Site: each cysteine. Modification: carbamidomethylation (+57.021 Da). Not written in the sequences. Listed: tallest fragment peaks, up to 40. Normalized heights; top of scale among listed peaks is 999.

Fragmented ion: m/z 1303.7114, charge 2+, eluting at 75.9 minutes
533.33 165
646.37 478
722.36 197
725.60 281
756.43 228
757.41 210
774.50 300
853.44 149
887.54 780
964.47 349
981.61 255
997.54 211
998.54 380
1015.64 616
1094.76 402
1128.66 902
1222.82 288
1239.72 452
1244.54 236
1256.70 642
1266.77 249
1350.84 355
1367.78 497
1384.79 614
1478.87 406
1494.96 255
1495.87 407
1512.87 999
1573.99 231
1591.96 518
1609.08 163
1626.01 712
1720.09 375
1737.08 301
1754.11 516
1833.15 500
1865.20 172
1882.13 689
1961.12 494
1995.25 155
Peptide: LQLEQIQQLQQQLQLQLEEQK
Certainty: very strong, 99%
Precursor mass error: +0.3 ppm; Explained intensity: 88%; Bonds covered: 13 of 20; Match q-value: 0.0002; Protein match: Protein bassoon (Bsn, O88737); Organism: Mus musculus; Precursor neutral mass: 2605.408 Da
What each peak is:
m/z 533.33: y4
m/z 646.37: y5
m/z 774.50: y6
m/z 887.54: y7
m/z 1015.64: y8
m/z 1128.66: y9
m/z 1256.70: y10
m/z 1384.79: y11
m/z 1512.87: y12
m/z 1626.01: y13
m/z 1754.11: y14
m/z 1882.13: y15
m/z 1995.25: y16
m/z 725.60: b6
m/z 853.44: b7
m/z 981.61: b8
m/z 1094.76: b9
m/z 1222.82: b10
m/z 1350.84: b11
m/z 1478.87: b12
m/z 1591.96: b13
m/z 1720.09: b14
m/z 1833.15: b15
m/z 1961.12: b16
m/z 756.43: y6-18
m/z 997.54: y8-18
m/z 1239.72: y10-17
m/z 1367.78: y11-17
m/z 1494.96: y12-18
m/z 1495.87: y12-17
m/z 1573.99: b13-18
m/z 998.54: y16^2+ or y8-17

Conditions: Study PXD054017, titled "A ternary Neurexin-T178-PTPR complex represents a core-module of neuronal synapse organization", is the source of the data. The study covers Mus musculus and Rattus norvegicus. The digesting enzyme was trypsin. Fragments were measured at unit resolution, so match them within 0.5 m/z.